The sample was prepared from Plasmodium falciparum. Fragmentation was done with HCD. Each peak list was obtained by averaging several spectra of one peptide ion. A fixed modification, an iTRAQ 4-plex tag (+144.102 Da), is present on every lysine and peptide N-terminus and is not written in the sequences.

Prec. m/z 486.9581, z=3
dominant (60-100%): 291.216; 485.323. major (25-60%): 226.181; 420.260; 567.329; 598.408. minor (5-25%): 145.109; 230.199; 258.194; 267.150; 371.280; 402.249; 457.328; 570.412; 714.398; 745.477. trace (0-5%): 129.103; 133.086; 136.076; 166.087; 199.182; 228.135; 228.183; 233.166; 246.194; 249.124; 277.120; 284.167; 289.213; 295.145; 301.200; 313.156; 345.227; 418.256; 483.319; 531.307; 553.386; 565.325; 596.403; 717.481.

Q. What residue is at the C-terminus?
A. Lysine, written K.

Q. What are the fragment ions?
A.
291.216	y(1) +K
420.260	y(2) +E
567.329	y(3) +F
284.167	y(3)++
714.398	y(4) +F
258.194	b(1) +I
371.280	b(2) +L
485.323	b(3) +N
598.408	b(4) +L
745.477	b(5) +F
402.249	y(2)-H2O
230.199	a(1)
457.328	a(3)
570.412	a(4)
717.481	a(5)
228.135	int(LN)
249.124	int(FE-CO)
267.150	int(FF-CO)
277.120	int(FE)
295.145	int(FF)
145.109	intact tag

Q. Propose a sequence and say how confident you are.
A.
1) ILNLFFFEK [99%]

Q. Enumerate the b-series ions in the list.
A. b1, b2, b3, b4 and b5.